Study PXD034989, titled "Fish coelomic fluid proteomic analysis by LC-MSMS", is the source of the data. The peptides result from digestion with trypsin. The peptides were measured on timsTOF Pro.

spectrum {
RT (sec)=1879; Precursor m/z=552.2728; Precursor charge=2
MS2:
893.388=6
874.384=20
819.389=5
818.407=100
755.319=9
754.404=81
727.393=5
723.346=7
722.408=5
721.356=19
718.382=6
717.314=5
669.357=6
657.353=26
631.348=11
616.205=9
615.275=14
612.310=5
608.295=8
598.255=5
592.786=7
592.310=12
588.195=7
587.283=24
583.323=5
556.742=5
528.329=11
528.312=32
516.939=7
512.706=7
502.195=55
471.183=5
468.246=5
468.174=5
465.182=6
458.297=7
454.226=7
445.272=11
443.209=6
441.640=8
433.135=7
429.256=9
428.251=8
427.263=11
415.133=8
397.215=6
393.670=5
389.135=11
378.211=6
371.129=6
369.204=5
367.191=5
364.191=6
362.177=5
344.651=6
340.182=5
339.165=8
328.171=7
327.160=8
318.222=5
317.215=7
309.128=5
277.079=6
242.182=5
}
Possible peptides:
#1 DGIPEM[Oxidation]QIGK - 99%
Mods: oxidation on M6
Chemical formula: C46H78N12O17S
Matched intensity: 50%
Backbone bonds with an ion: 5 of 9
Labelled peaks: 818.407 (y7), 754.404 (y7-CH4SO), 502.195 (int. PEM[Oxidation]Q), 528.312 (y5-CH4SO), 657.353 (y6-CH4SO), 721.356 (y6), 615.275 (int. PEM[Oxidation]QI), 592.310 (y5), 427.263 (y4-H2O), 445.272 (y4), 428.251 (y4-NH3), 317.215 (y3)